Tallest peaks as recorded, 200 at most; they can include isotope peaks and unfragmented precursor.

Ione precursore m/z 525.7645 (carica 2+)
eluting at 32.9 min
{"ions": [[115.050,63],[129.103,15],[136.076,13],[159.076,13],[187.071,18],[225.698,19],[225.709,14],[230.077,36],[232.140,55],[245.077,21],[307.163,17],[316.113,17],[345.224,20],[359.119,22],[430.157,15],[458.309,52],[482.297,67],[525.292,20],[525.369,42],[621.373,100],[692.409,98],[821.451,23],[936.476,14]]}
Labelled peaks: 232.140: y2 | 345.224: y3 | 458.309: y4 | 621.373: y5 | 692.409: y6 | 821.451: y7 | 936.476: y8 | 115.050: b1 | 230.077: b2 | 359.119: b3 | 430.157: b4 | 245.077: internal DE | 316.113: internal DEA | 136.076: imm(Y)
Peptide call: (carb)-ADEAYLIGR, 90%
Modifications: carbamylation on the N-terminus; Chemical formula: C45H71N13O16; Mass error: +0.3 ppm; Intensity explained: 71%; Bonds covered: 7 of 8; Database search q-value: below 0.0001

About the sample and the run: Material from Mus musculus was analysed. Sample details: strain: NIH3T3; material: cell lysate; extract: biotinylated 20(S)-hydroxycholesterol probe pulldown. Cleavage enzyme: trypsin. Fragmentation method: HCD.